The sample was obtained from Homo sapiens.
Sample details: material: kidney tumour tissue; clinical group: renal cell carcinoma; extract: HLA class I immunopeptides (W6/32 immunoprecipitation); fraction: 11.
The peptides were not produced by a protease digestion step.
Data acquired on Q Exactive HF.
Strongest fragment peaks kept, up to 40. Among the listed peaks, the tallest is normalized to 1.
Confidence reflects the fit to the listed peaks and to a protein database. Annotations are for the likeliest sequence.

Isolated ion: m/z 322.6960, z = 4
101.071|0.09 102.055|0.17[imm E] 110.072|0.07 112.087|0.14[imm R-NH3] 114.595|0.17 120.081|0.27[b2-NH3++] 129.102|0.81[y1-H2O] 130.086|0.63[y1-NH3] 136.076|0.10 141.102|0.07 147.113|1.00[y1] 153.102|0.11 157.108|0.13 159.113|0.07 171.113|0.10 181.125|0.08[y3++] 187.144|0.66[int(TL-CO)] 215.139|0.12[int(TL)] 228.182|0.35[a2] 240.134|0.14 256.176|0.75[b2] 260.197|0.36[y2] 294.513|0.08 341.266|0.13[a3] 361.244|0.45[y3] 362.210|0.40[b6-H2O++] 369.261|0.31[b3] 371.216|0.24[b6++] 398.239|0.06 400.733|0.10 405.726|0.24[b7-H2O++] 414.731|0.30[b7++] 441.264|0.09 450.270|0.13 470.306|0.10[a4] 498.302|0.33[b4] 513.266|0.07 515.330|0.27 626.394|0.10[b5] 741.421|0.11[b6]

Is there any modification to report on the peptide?
No, none to report.

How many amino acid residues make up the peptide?
11 residues.

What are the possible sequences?
RVLEKDSVTLK
Match confidence: confident, 99%

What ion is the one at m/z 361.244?
m/z 361.244 corresponds to y3, i.e. the last 3 residues (TLK), charge 1+.

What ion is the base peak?
The identity of the m/z 147.113 peak is y1: the last residue (K), charge 1+.